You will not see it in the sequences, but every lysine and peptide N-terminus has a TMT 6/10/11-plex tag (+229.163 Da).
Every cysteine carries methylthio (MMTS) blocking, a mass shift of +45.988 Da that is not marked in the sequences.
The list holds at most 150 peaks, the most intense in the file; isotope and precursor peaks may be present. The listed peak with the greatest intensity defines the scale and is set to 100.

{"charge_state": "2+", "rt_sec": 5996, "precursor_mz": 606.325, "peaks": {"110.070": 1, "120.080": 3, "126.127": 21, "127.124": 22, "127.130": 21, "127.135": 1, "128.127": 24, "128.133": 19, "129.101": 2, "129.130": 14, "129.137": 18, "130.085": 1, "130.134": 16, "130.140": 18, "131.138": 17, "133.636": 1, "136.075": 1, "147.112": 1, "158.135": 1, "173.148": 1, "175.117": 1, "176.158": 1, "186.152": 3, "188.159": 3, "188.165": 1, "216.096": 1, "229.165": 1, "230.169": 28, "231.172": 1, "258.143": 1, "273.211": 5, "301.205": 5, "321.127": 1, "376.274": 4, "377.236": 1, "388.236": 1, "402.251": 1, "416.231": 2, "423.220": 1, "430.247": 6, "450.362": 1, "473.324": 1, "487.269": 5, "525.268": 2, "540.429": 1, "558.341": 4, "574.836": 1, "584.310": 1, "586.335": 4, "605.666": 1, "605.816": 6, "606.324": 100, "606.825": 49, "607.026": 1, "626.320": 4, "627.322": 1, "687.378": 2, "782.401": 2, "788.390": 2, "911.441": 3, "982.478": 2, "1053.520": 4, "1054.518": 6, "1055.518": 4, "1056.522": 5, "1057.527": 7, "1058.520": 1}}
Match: AEGVTCK (firm, 99%)
Modified residues: only the fixed ones
Elemental formula: C45[13C]8H92N10[15N]2O15S2
Monoisotopic mass: 1210.6456 Da
Matched intensity: 86%
Cleavages seen: 6 of 6
Protein match: Retinol-binding protein 1 (Rbp1, P02696)
Protein's organism: Rattus norvegicus
Neutral mass: 1210.635 Da
Order taken from the database: none
Fragment ions: 606.32 [parent²⁺] | 606.83 [parent²⁺ M+1] | 230.17 [intact tag] | 128.13 [reporter ion] | 127.12 [reporter ion] | 127.13 [reporter ion] | 126.13 [reporter ion] | 128.13 [reporter ion] | 129.14 [reporter ion] | 130.14 [reporter ion] | 131.14 [reporter ion] | 130.13 [reporter ion] | 129.13 [reporter ion] | 430.25 [b2] | 487.27 [b3] | 301.21 [b1] | 273.21 [a1] | 376.27 [y1] | 586.34 [b4] | 626.32 [y3] | 558.34 [a4] | 911.44 [y6] | 782.40 [y5] | 525.27 [y2] | 687.38 [b5] | 402.25 [a2] | 627.32 [y3 M+1] | 231.17 [intact tag M+1] | 258.14 [int. GVT] | 127.14 [reporter ion]

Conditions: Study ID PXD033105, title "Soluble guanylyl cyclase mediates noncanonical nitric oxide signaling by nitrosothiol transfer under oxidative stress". Species listed for the study: Mus musculus and Rattus norvegicus. The peptides come from proteins digested with trypsin. Instrument of acquisition: Q Exactive HF.